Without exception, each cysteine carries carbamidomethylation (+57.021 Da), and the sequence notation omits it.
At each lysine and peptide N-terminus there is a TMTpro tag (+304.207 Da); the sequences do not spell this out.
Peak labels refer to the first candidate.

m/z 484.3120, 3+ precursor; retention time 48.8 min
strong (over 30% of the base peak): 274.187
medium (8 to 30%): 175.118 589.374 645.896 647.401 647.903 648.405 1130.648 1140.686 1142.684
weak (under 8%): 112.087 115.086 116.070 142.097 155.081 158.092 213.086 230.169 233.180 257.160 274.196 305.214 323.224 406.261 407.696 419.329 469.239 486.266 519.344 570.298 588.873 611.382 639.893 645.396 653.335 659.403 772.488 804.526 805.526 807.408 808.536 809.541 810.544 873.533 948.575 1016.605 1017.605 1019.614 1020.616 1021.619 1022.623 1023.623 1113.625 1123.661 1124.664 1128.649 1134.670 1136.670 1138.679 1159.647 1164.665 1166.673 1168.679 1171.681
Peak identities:
- 175.118: y1
- 274.187: y2
- 406.261: b1
- 519.344: b2
- 589.374: b5++
- 158.092: y1-NH3
- 257.160: y2-NH3
- 659.403: int(KPE)
- 772.488: int(LKPE)
- 112.087: R-NH3 immonium
- 305.214: whole tag
Possible identities:
1) TLKPEVR (80%)
Observed mass: 1449.914 Da

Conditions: The sample originates from Homo sapiens. The enzyme used for digestion was trypsin. Note that the data were acquired on Orbitrap Exploris 480 with HCD fragmentation.